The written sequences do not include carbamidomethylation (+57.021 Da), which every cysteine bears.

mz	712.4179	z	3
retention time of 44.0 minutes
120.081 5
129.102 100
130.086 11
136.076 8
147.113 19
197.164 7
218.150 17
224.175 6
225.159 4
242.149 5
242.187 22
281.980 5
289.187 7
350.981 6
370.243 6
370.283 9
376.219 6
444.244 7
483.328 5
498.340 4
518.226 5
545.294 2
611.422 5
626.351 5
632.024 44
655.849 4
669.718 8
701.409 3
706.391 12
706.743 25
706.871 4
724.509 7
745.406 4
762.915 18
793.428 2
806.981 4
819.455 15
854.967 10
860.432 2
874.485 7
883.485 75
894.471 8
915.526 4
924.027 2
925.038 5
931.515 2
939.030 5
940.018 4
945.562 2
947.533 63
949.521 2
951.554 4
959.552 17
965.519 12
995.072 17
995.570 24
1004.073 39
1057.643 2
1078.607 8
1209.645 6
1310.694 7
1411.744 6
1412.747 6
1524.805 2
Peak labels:
147.11 → y1+ +K
218.15 → y2+ +A
289.19 → y3+ +A
376.22 → y4+ +S
793.43 → y7+ +RNF
894.47 → y8+ +T
965.52 → y9+ +A
1078.61 → y10+ +L
1209.65 → y11+ +M
1310.69 → y12+ +T
655.85 → y12++
1411.74 → y13+ +T
762.92 → y14++ +L
819.46 → y15++ +I
854.97 → y16++ +A
883.49 → y17++ +G
947.53 → y18++ +K
632.02 → y18+++
1004.07 → y19++ +L
669.72 → y19+++
242.19 → b2+ +KL
370.28 → b3+ +K
498.34 → b5+ +GA
611.42 → b6+ +I
724.51 → b7+ +L
1057.64 → b10+ +TTM
806.98 → b15++
924.03 → b17++ +FS
959.55 → b18++ +A
995.07 → b19++ +A
129.10 → y1-H2O+
130.09 → y1-NH3+
874.49 → y17-H2O++
995.57 → y19-NH3++
224.18 → b2-H2O+
225.16 → b2-NH3+
915.53 → b17-NH3++
706.74 → precursor-NH3+++
242.15 → internal-GAI
370.24 → internal-LKGA
120.08 → F immonium
1412.75 → y13+ iso1
Putative peptide: KLKGAILTTMLATRNFSAAK [99%]
Elemental formula: C95H167N27O26S
Calculated mass: 2134.2296 Da
Error: +1.0 ppm
Intensity explained: 87%
Protein match: Calcium/calmodulin-dependent protein kinase type II subunit delta (CAMK2D, Q13557)
Taxon: Homo sapiens
Order not shown by the fragments: R14-N15

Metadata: Taxonomy: Homo sapiens. Proteolysis: trypsin. Fragmented by HCD.